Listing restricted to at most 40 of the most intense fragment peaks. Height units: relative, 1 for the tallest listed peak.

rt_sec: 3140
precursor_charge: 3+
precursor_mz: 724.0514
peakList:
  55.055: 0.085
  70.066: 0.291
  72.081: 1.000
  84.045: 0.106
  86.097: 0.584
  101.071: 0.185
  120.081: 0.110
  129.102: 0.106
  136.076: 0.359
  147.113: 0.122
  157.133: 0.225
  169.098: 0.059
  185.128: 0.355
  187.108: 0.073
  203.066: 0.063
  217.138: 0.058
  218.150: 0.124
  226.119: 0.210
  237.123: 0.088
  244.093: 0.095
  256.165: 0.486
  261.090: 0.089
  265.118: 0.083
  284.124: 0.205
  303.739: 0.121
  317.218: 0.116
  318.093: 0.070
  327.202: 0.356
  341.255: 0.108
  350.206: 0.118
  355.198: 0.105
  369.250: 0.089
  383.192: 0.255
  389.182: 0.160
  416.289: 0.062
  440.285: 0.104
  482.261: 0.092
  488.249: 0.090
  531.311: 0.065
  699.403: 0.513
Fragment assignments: 147.113 -> y1, 218.150 -> y2, 317.218 -> y3, 416.289 -> y4, 531.311 -> y5, 699.403 -> y7, 350.206 -> y7^2, 185.128 -> b2, 256.165 -> b3, 369.250 -> b4, 440.285 -> b5, 129.102 -> y1-H2O, 157.133 -> a2, 341.255 -> a4, 169.098 -> int(AP), 187.108 -> int(VS), 203.066 -> int(SD), 226.119 -> int(PQ), 244.093 -> int(DQ), 284.124 -> int(PAD), 318.093 -> int(SDD), 327.202 -> int(AAIA), 383.192 -> int(VPAD), 389.182 -> int(PQY), 482.261 -> int(PADVV), 488.249 -> int(PQYV), 70.066 -> imm(P), 72.081 -> imm(V), 84.045 -> imm(Q-NH3), 86.097 -> imm(L/I), 101.071 -> imm(Q), 136.076 -> imm(Y)
Proposed sequence: IAAIAPQYVSDDQVPADVVAK, 99%
Modified residues: none; Chemical formula: C97H156N24O32; Calculated mass: 2169.1317 Da; Share of listed intensity explained: 90%; Backbone bonds with an ion: 10 of 20; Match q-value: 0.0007; From protein: Elongation factor Ts (tsf, A0A3F3GZQ5); Position in protein: 185-205

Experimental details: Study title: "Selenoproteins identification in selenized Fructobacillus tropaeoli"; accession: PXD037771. Source species: Fructobacillus tropaeoli. Sample details: strain: CRL 2034; material: cell-free extract; medium: MRSf; time: 24 h growth; extract: size-exclusion chromatography selenium peak fraction, trypsin digest. Digestion: trypsin. Measured on Q Exactive HF (HCD).